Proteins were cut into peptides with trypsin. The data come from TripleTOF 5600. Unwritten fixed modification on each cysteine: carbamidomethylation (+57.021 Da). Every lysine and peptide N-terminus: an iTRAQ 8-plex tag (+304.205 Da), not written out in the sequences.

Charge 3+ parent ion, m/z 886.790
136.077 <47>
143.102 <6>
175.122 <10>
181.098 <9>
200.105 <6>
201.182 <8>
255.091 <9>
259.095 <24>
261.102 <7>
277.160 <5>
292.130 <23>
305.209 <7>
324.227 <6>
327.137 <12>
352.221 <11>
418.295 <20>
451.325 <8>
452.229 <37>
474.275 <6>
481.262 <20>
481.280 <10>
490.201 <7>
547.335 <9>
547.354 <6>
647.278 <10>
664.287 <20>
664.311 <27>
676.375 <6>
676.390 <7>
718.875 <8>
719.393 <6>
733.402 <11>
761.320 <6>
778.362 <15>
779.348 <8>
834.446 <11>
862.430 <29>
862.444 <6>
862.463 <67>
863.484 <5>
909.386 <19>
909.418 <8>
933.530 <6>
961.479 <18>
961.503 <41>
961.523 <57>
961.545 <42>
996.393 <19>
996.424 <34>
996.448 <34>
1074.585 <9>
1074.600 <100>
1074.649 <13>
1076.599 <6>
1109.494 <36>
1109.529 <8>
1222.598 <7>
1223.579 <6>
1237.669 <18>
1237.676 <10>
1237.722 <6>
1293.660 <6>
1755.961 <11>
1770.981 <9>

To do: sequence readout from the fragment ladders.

A precursor at m/z 886.790 with charge 3+ means a neutral mass of 2657.348 Da.

In the y series, reading runs from the C-terminus and begins at water plus a proton (19.018):
y1 175.122: +156.104 = R
y3 452.229: +277.107 = tentatively N + Y, order unknown
y5 664.311: +212.082 = tentatively D + P, order unknown
y6 778.362: +114.051 = N
y7 909.386: +131.024 = M
y8 996.424: +87.038 = S
y9 1109.494: +113.070 = L/I
y10 1222.598: +113.104 = L/I
Taking the last y ion from MH+ leaves 1435.76 = a gap of unknown composition

b ions read from the N-terminal end; the starting point is a proton (1.007):
b1 418.295: +417.288 = L/I with the terminal +304.21
b2 547.335: +129.040 = E
b3 676.375: +129.040 = E
b4 733.402: +57.027 = G
b5 862.444: +129.042 = E
b6 961.523: +99.079 = V
b7 1074.600: +113.077 = L/I
b8 1237.669: +163.069 = Y

Given the precursor mass, the b ion at 1237.669 and the y ion at 1222.598 break bonds that are 199.10 apart: tentatively A + Q, order unknown

Partial sequence: LEEGEVLY<199.10>LLSMN<212.082><277.107>R. Leu and Ile weigh the same, so both are written L.

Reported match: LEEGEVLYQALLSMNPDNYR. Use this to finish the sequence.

199.10 = QA (calculated 199.096)
212.082 = PD (calculated 212.080)
277.107 = NY (calculated 277.106)
Its calculated mass is 2657.331 Da, and the precursor gives 2657.348.

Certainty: 99%
Peak annotations: 175.12 -> y(1) | 452.23 -> y(3) | 664.31 -> y(5) | 778.36 -> y(6) | 909.39 -> y(7) | 996.42 -> y(8) | 1109.49 -> y(9) | 1222.60 -> y(10) | 418.30 -> b(1) | 547.34 -> b(2) | 676.38 -> b(3) | 733.40 -> b(4) | 862.44 -> b(5) | 961.52 -> b(6) | 1074.60 -> b(7) | 1237.67 -> b(8) | 647.28 -> y(5)-NH3 | 761.32 -> y(6)-NH3 | 490.20 -> y(8)-NH3²⁺ | 200.11 -> int. QA | 259.10 -> int. EE | 292.13 -> int. YQ | 136.08 -> imm Y